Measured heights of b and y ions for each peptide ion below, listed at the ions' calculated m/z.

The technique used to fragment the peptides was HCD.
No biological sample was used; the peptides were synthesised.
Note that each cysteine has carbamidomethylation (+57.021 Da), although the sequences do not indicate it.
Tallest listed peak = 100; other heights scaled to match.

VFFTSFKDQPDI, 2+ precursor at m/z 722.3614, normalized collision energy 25
132.1019 = 3.00 <y_1>
247.1441 = 100.00 <b_2>
344.1816 = 77.00 <y_3>
394.2125 = 22.00 <b_3>
472.2402 = 3.00 <y_4>
475.2349 = 1.00 <y_8(2+)>
495.2602 = 14.00 <b_4>
525.7587 = 2.00 <y_9(2+)>
550.7742 = 2.00 <b_9(2+)>
582.2922 = 3.00 <b_5>
599.2930 = 15.00 <y_10(2+)>
656.8140 = 8.00 <b_11(2+)>
672.8271 = 4.00 <y_11(2+)>
715.3621 = 15.00 <y_6>
729.3607 = 2.00 <b_6>
857.4556 = 1.00 <b_7>
862.4305 = 27.00 <y_7>
949.4625 = 50.98 <y_8>
972.4825 = 5.00 <b_8>
1050.5103 = 60.01 <y_9>
1100.5411 = 47.00 <b_9>
1197.5786 = 73.00 <y_10>
1312.6208 = 6.00 <b_11>
1344.6471 = 4.00 <y_11>

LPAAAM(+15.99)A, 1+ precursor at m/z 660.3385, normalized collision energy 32
211.1441 = 47.22 <b_2>
237.0903 = 75.00 <y_2>
282.1812 = 52.78 <b_3>
308.1275 = 30.57 <y_3>
353.2183 = 68.07 <b_4>
379.1646 = 22.22 <y_4>
424.2554 = 65.28 <b_5>
450.2017 = 11.11 <y_5>
547.2545 = 100.00 <y_6>
571.2908 = 23.61 <b_6>

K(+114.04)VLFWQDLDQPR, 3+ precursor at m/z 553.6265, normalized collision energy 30
175.1190 = 7.00 <y_1>
272.1717 = 25.00 <y_2>
314.6743 = 3.00 <y_5(2+)>
342.2136 = 11.00 <b_2>
372.1878 = 2.00 <y_6(2+)>
394.7263 = 13.00 <b_5(2+)>
400.2303 = 32.01 <y_3>
455.2976 = 17.00 <b_3>
458.7556 = 2.00 <b_6(2+)>
515.2573 = 64.99 <y_4>
516.2691 = 14.00 <b_7(2+)>
529.2567 = 1.00 <y_8(2+)>
602.3660 = 54.98 <b_4>
628.3413 = 36.01 <y_5>
743.3682 = 100.00 <y_6>
788.4454 = 27.00 <b_5>
871.4268 = 17.00 <y_7>
916.5040 = 3.00 <b_6>
1031.5309 = 10.00 <b_7>
1057.5061 = 2.00 <y_8>

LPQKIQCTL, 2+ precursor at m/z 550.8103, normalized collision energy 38
132.1019 = 53.96 <y_1>
211.1441 = 40.45 <b_2>
233.1496 = 93.26 <y_2>
234.1525 = 5.62 <b_4(2+)>
339.2027 = 14.61 <b_3>
393.1802 = 40.45 <y_3>
467.2976 = 96.63 <b_4>
485.2629 = 12.36 <b_8(2+)>
494.2682 = 100.00 <y_8(2+)>
521.2388 = 19.10 <y_4>
580.3817 = 16.86 <b_5>
634.3229 = 10.11 <y_5>
708.4403 = 23.60 <b_6>
762.4178 = 79.79 <y_6>
868.4709 = 8.99 <b_7>
890.4764 = 50.59 <y_7>
987.5292 = 44.95 <y_8>

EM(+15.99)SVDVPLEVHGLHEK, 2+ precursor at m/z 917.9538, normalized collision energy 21
276.1554 = 3.00 <y_2>
277.0853 = 7.00 <b_2>
364.1173 = 2.00 <b_3>
413.2143 = 3.00 <y_3>
463.1857 = 4.00 <b_4>
578.2126 = 13.00 <b_5>
579.8170 = 3.00 <y_10(2+)>
583.3198 = 7.00 <y_5>
629.3511 = 3.00 <y_11(2+)>
677.2811 = 22.00 <b_6>
686.8646 = 3.00 <y_12(2+)>
720.3787 = 9.00 <y_6>
736.3988 = 2.00 <y_13(2+)>
779.9149 = 11.00 <y_14(2+)>
819.4471 = 7.00 <y_7>
844.9011 = 7.00 <b_15(2+)>
853.4326 = 5.00 <y_15(2+)>
887.4179 = 2.00 <b_8>
948.4897 = 4.00 <y_8>
1016.4605 = 2.00 <b_9>
1115.5289 = 3.00 <b_10>
1158.6266 = 100.00 <y_10>
1252.5878 = 7.00 <b_11>
1257.6949 = 16.00 <y_11>
1372.7219 = 16.00 <y_12>
1422.6934 = 2.00 <b_13>
1471.7904 = 3.00 <y_13>
1558.8224 = 5.00 <y_14>

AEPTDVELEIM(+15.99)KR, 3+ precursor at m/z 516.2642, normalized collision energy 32
175.1190 = 18.66 <y_1>
201.0870 = 68.02 <b_2>
282.1703 = 9.33 <y_4(2+)>
298.1397 = 2.67 <b_3>
303.2139 = 9.33 <y_2>
346.6916 = 2.67 <y_5(2+)>
403.2336 = 13.33 <y_6(2+)>
450.2493 = 42.68 <y_3>
467.7549 = 12.00 <y_7(2+)>
517.2892 = 26.66 <y_8(2+)>
563.3334 = 30.66 <y_4>
574.8026 = 39.99 <y_9(2+)>
625.3265 = 64.01 <y_10(2+)>
673.8528 = 100.00 <y_11(2+)>
692.3760 = 36.01 <y_5>
805.4600 = 36.01 <y_6>
934.5026 = 39.99 <y_7>
1033.5710 = 9.33 <y_8>
1148.5980 = 14.66 <y_9>
1249.6456 = 8.00 <y_10>

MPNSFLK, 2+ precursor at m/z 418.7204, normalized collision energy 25
147.1128 = 7.00 <y_1>
229.1005 = 2.00 <b_2>
260.1969 = 2.00 <y_2>
353.2001 = 79.98 <y_6(2+)>
407.2653 = 2.00 <y_3>
494.2973 = 5.00 <y_4>
608.3402 = 18.99 <y_5>
690.3279 = 1.00 <b_6>
705.3930 = 100.00 <y_6>

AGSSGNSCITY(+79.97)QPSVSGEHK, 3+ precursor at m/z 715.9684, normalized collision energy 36
129.0659 = 11.00 <b_2>
147.1128 = 7.00 <y_1>
216.0979 = 6.00 <b_3>
284.1717 = 27.00 <y_2>
413.2143 = 4.00 <y_3>
420.7141 = 13.00 <y_8(2+)>
470.2358 = 12.00 <y_4>
557.2678 = 43.99 <y_5>
561.2263 = 2.00 <b_7>
656.3362 = 20.00 <y_6>
656.7821 = 2.00 <y_11(2+)>
713.3242 = 2.00 <y_12(2+)>
721.2570 = 5.00 <b_8>
743.3682 = 24.00 <y_7>
834.3411 = 4.00 <b_9>
840.4210 = 100.00 <y_8>
935.3887 = 2.00 <b_10>
968.4796 = 2.00 <y_9>
1178.4183 = 2.00 <b_11>
1211.5093 = 6.00 <y_10>
1312.5569 = 10.00 <y_11>
1425.6410 = 1.00 <y_12>

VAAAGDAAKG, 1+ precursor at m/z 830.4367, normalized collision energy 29
204.1343 = 38.99 <y_2>
242.1499 = 47.00 <b_3>
275.1714 = 18.01 <y_3>
313.1870 = 37.99 <b_4>
346.2085 = 77.00 <y_4>
461.2354 = 17.00 <y_5>
485.2354 = 72.02 <b_6>
518.2569 = 56.01 <y_6>
556.2725 = 100.00 <b_7>
589.2940 = 47.00 <y_7>
627.3097 = 97.02 <b_8>
660.3311 = 52.98 <y_8>
731.3682 = 14.00 <y_9>
755.4046 = 33.01 <b_9>

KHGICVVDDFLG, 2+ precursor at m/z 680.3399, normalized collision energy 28
189.1234 = 36.01 <y_2>
266.1612 = 7.00 <b_2>
336.1918 = 5.00 <y_3>
348.1865 = 4.00 <b_6(2+)>
397.7207 = 4.00 <b_7(2+)>
436.2667 = 7.00 <b_4>
455.2342 = 8.00 <b_8(2+)>
512.7477 = 81.98 <b_9(2+)>
586.2819 = 100.00 <b_10(2+)>
596.2973 = 6.00 <b_5>
642.8239 = 56.01 <b_11(2+)>
665.3141 = 3.00 <y_6>
695.3657 = 15.00 <b_6>
794.4341 = 17.00 <b_7>
909.4611 = 10.00 <b_8>
1024.4880 = 42.99 <b_9>
1171.5564 = 70.02 <b_10>

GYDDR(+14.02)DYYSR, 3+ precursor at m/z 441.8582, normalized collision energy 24
221.0921 = 4.00 <b_2>
262.1510 = 2.00 <y_2>
425.2143 = 4.00 <y_3>
437.2143 = 4.00 <y_6(2+)>
494.7278 = 15.00 <y_7(2+)>
552.2413 = 100.00 <y_8(2+)>
588.2776 = 2.00 <y_4>
633.7729 = 2.00 <y_9(2+)>